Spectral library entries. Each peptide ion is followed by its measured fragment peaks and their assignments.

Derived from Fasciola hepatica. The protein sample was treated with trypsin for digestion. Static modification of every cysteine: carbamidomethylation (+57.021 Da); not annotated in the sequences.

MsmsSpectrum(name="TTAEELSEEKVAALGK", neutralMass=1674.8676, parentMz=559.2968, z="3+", mz_values=[129.102, 130.087, 157.092, 175.113, 185.097, 203.102, 204.131, 237.003, 240.133, 315.167, 330.129, 459.291, 481.218, 514.221, 550.254, 553.288, 572.828, 637.348, 637.832, 649.304, 701.879, 732.367, 764.308, 769.383, 787.915, 788.382, 788.504, 793.445, 797.483, 815.482, 861.427, 868.488, 870.513, 886.438, 907.432, 944.552, 945.552, 995.529, 1015.493, 1019.500, 1031.551, 1031.578, 1117.612, 1144.661, 1157.576, 1273.711, 1473.777, 1631.753, 1675.867], intensity_values=[3, 9, 3, 7, 3, 16, 6, 3, 3, 3, 6, 5, 4, 5, 7, 14, 8, 6, 6, 6, 14, 5, 3, 3, 5, 3, 4, 3, 3, 5, 3, 3, 3, 7, 5, 4, 5, 3, 3, 3, 5, 7, 14, 7, 3, 3, 100, 3, 75], annotation=["y1-H2O", "y1-NH3", "", "", "", "b2", "y2", "", "", "", "internal AEE", "y5", "", "b5-H2O", "", "p-H2O+++", "y11++", "y12++", "", "", "y13++", "", "", "", "y15++", "", "", "", "y8-H2O", "", "", "", "", "", "", "y9", "", "", "", "", "", "y10", "", "y11", "", "y12", "y14", "", "p"])
P(correct): 0.99

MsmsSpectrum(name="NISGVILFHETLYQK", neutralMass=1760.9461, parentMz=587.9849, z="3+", mz_values=[129.105, 130.088, 147.114, 155.119, 183.112, 187.145, 200.141, 215.137, 228.133, 244.122, 244.133, 275.172, 298.170, 315.172, 344.178, 344.193, 357.213, 360.229, 429.232, 438.234, 442.302, 463.209, 470.303, 489.267, 527.267, 540.297, 558.321, 572.296, 576.638, 581.978, 582.322, 589.830, 602.335, 602.356, 639.371, 649.282, 649.311, 652.348, 652.387, 657.374, 658.326, 703.390, 703.419, 704.380, 754.425, 758.914, 762.379, 763.404, 765.378, 765.893, 768.907, 772.378, 781.398, 786.414, 786.444, 800.398, 818.419, 818.449, 819.401, 819.442, 839.446, 857.473, 875.458, 887.435, 887.455, 905.427, 905.451, 905.481, 918.477, 919.439, 958.469, 976.482, 976.503, 1065.539, 1066.508, 1066.571, 1079.587, 1087.542, 1097.578, 1097.619, 1105.548, 1160.586, 1178.603, 1178.607, 1178.645, 1204.643, 1260.649, 1260.690, 1291.696, 1291.723, 1388.739, 1390.770, 1447.789, 1534.826, 1547.806, 1562.726, 1639.894, 1647.901, 1657.848, 1657.900], intensity_values=[2, 2, 2, 2, 4, 8, 27, 7, 13, 2, 2, 2, 2, 2, 2, 2, 4, 2, 2, 2, 2, 2, 3, 11, 2, 2, 3, 2, 3, 2, 2, 2, 2, 5, 6, 2, 3, 2, 2, 2, 2, 6, 3, 2, 2, 2, 2, 2, 2, 2, 3, 2, 3, 4, 2, 2, 4, 5, 2, 4, 2, 2, 2, 4, 2, 4, 6, 5, 8, 2, 2, 7, 5, 9, 2, 2, 2, 4, 2, 3, 3, 4, 2, 6, 4, 2, 2, 3, 7, 3, 2, 3, 12, 100, 3, 2, 3, 3, 2, 8], annotation=["", "y1-NH3", "y1", "", "", "internal TL-CO", "a2", "internal TL", "b2", "", "", "y2", "", "b3", "internal ETL", "", "internal ISGV", "", "", "y3", "", "", "", "", "", "", "", "", "", "p-H2O+++", "p-NH3+++", "", "", "", "", "", "", "", "", "", "", "", "", "", "", "y13-H2O++", "", "y6-H2O", "", "", "", "", "y6", "", "", "", "", "", "", "", "", "", "", "", "", "", "", "", "y7", "", "", "", "", "y8", "", "", "", "", "", "", "", "", "", "y9", "", "", "", "", "y10", "", "", "y11", "y12", "y13", "", "", "", "y14", "", ""])
P(correct): 0.90

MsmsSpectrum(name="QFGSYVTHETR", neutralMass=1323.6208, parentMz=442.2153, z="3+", mz_values=[120.081, 136.080, 230.132, 231.111, 232.121, 248.143, 258.117, 259.110, 271.636, 276.137, 276.166, 290.113, 389.543, 405.201, 405.223, 405.807, 405.850, 429.201, 436.554, 537.271, 540.770, 542.255, 542.281, 548.230, 556.279, 563.250, 565.235, 598.771, 598.808, 643.304, 643.317, 643.346, 664.309, 665.285, 736.373, 742.381, 742.395, 747.359, 749.329, 774.349, 775.328, 847.278, 852.216, 872.140, 883.434, 905.447, 921.404, 992.493, 1031.499, 1049.468, 1049.503, 1049.532, 1288.615, 1306.621, 1307.595], intensity_values=[3, 9, 4, 24, 4, 4, 4, 17, 7, 3, 12, 7, 5, 10, 9, 5, 4, 4, 11, 6, 5, 7, 14, 10, 8, 5, 12, 4, 5, 14, 29, 6, 6, 6, 2, 15, 13, 4, 2, 4, 2, 2, 2, 6, 46, 29, 2, 8, 12, 13, 44, 33, 13, 100, 14], annotation=["F immonium", "", "", "", "", "a2", "", "b2-NH3", "y4++", "b2", "y2", "", "", "y3", "", "", "", "", "", "", "", "", "", "", "", "", "b5-H2O", "", "", "", "y5", "", "b6-H2O", "b6-NH3", "", "y6", "", "", "", "", "", "", "", "", "", "y7", "", "y8", "y9-H2O", "b9", "y9", "", "", "", ""])
P(correct): 0.99

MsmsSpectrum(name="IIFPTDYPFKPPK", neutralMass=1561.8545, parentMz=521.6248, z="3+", mz_values=[120.083, 136.079, 199.182, 227.177, 233.165, 244.168, 245.126, 296.126, 314.135, 323.204, 341.205, 341.220, 346.180, 357.214, 373.220, 374.253, 431.200, 439.805, 440.155, 446.237, 449.201, 457.821, 458.178, 461.199, 463.141, 469.316, 476.196, 477.197, 485.813, 503.301, 546.775, 547.302, 586.314, 596.269, 624.271, 626.379, 659.863, 660.337, 668.860, 668.884, 669.352, 695.416, 713.420, 713.437, 713.468, 741.358, 808.375, 843.481, 849.426, 850.410, 868.379, 876.468, 876.499, 888.411, 964.502, 972.548, 991.521, 996.469, 1006.557, 1092.571, 1101.558, 1113.555, 1189.604, 1189.621, 1189.644, 1191.602, 1208.596, 1260.597, 1301.654, 1336.682, 1431.740, 1449.781, 1562.861], intensity_values=[7, 2, 23, 26, 5, 5, 5, 3, 6, 3, 5, 14, 3, 3, 6, 6, 3, 19, 4, 7, 5, 4, 4, 6, 3, 3, 3, 7, 4, 5, 4, 3, 5, 4, 8, 3, 4, 3, 24, 7, 30, 3, 9, 14, 4, 2, 3, 7, 5, 4, 2, 2, 10, 2, 3, 4, 9, 5, 3, 11, 2, 1, 31, 6, 37, 1, 1, 4, 14, 100, 2, 11, 22], annotation=["F immonium", "", "a2", "b2", "", "y2", "", "internal PTD-H2O", "internal PTD", "", "", "y3", "", "", "", "", "", "", "", "y11+++", "", "", "", "", "", "y4", "", "internal PTDY", "", "", "", "", "y10-H2O++", "", "", "", "", "y11-NH3++", "y11++", "", "b6-H2O", "", "", "y6", "", "", "", "", "", "", "", "", "y7", "", "", "", "y8", "", "", "y9", "", "", "", "y10", "", "", "", "", "", "y11", "y12-H2O", "y12", "p"])
P(correct): 0.99